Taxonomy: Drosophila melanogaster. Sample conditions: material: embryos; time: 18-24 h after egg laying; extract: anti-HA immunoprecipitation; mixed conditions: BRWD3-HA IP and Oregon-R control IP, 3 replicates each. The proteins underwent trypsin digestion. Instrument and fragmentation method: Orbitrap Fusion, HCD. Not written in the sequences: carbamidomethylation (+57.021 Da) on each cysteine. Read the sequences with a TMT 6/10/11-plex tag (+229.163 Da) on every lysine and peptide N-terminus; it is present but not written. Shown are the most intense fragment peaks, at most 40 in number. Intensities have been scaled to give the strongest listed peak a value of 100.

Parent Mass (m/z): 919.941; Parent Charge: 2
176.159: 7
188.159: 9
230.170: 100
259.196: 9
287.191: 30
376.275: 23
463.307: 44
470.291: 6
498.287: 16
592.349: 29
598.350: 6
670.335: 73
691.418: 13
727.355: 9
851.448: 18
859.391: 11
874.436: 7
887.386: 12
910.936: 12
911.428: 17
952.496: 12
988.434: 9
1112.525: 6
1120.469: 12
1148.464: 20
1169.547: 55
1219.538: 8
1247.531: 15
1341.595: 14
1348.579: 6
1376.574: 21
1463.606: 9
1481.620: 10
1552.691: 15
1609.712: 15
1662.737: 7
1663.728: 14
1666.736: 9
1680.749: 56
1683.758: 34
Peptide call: GPNGDGCTCVESK [99%]
Calculated monoisotopic mass: 1837.8704 Da | Intensity explained: 78% | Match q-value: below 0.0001 | Source protein: Papilin (Ppn, Q868Z9) | Organism: Drosophila melanogaster
Peak labels: 230.17 (whole tag), 259.20 (a(1)), 287.19 (b(1)), 376.28 (y(1)), 463.31 (y(2)), 470.29 (a(3)), 498.29 (b(3)), 592.35 (y(3)), 670.34 (b(5)), 691.42 (y(4)), 727.36 (b(6)), 851.45 (y(5)), 859.39 (a(7)), 887.39 (b(7)), 910.94 (prec-H2O++), 911.43 (prec-NH3++), 952.50 (y(6)), 988.43 (b(8)), 1112.53 (y(7)), 1120.47 (a(9)), 1148.46 (b(9)), 1169.55 (y(8)), 1219.54 (a(10)), 1247.53 (b(10)), 1341.60 (y(10)), 1348.58 (a(11)), 1376.57 (b(11)), 1463.61 (b(12)), 1552.69 (y(12))